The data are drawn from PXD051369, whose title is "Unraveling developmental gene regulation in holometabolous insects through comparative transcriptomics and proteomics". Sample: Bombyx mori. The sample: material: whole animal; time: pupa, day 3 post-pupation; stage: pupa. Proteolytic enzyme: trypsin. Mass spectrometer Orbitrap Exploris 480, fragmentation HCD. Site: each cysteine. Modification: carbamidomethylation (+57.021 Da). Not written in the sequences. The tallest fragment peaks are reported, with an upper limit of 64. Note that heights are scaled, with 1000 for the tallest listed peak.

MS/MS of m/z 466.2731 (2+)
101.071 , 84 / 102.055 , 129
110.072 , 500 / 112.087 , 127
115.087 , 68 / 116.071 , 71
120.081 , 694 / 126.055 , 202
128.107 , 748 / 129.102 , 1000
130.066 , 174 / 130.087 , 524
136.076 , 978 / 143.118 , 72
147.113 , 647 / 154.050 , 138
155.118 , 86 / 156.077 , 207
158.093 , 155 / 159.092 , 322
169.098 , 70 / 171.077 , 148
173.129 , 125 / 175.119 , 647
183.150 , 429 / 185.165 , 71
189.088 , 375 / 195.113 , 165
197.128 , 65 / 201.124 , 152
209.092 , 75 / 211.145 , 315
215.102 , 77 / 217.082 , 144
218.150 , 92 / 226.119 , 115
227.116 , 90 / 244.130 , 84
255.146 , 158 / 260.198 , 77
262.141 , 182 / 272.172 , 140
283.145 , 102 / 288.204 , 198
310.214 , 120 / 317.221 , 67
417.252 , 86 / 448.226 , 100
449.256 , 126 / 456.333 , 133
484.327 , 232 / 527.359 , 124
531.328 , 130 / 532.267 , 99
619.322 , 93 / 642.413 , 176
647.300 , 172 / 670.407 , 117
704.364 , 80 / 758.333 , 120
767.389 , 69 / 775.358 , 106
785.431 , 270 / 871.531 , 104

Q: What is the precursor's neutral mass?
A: M = (m/z − 1.00728) × 2 = 930.532 Da.

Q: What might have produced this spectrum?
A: RITLWDK
Reliability: probable
Close rivals: nothing close

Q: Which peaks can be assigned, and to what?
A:
imm R-NH3	112.09
y1-H2O	129.10
y1-NH3	130.09
y1	147.11
imm W	159.09
y2-H2O	244.13
y2	262.14
y3	448.23
a4	456.33
b4	484.33
a5	642.41
b5	670.41
b6	785.43

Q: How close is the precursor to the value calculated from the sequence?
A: Calculation gives m/z 466.2716, hence an error of +3.2 ppm.

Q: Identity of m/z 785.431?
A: The signal at m/z 785.431 corresponds to b6, namely the first 6 residues (RITLWD), charge 1+.

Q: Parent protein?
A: threonine--tRNA ligase (A0A8R1WPS3), residues 56 to 62; the same sequence is also encoded elsewhere (other genes: 1).

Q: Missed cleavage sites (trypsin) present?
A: The count is 1, after R1.